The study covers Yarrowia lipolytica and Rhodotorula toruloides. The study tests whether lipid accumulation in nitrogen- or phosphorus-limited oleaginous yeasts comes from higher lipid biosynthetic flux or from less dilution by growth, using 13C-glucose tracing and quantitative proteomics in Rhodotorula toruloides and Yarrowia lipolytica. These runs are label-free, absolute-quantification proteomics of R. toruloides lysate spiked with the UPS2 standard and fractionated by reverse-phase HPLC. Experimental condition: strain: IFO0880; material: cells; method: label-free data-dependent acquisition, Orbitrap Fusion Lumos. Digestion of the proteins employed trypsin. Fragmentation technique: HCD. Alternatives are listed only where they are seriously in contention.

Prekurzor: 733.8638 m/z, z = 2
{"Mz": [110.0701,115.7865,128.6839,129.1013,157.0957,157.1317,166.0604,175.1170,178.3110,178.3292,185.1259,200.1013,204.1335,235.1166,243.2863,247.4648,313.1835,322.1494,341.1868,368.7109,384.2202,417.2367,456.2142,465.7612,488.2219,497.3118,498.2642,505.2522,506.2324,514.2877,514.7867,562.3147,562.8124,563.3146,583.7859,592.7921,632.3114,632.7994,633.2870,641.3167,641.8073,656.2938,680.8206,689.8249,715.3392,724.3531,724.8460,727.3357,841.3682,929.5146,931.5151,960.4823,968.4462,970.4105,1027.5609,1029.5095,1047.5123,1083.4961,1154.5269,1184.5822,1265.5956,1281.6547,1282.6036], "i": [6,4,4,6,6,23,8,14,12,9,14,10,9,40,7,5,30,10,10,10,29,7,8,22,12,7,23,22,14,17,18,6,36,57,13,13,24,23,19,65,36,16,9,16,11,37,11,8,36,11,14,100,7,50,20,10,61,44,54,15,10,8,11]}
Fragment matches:
1154.5269: y11
970.4105: y9
1083.4961: y10
841.3682: y8
641.8073: y12²⁺
313.1835: b3
384.2202: b4
632.3114: b12²⁺
632.7994: y12-H2O²⁺
157.1317: a2
633.2870: y12-NH3²⁺
656.2938: y6
689.8249: y13-NH3²⁺
185.1259: b2
724.8460: parent-H2O²⁺
1282.6036: y12
1265.5956: y12-NH3
341.1868: y3
204.1335: y2
456.2142: y4
727.3357: y7
497.3118: b5
110.0701: imm(H)
129.1013: y1-H2O
Sequence: ALQALENAAEDHGK (confidence 99%)
Precursor error: -2.1 ppm
Intensity explained: 39%
Observed mass: 1465.713 Da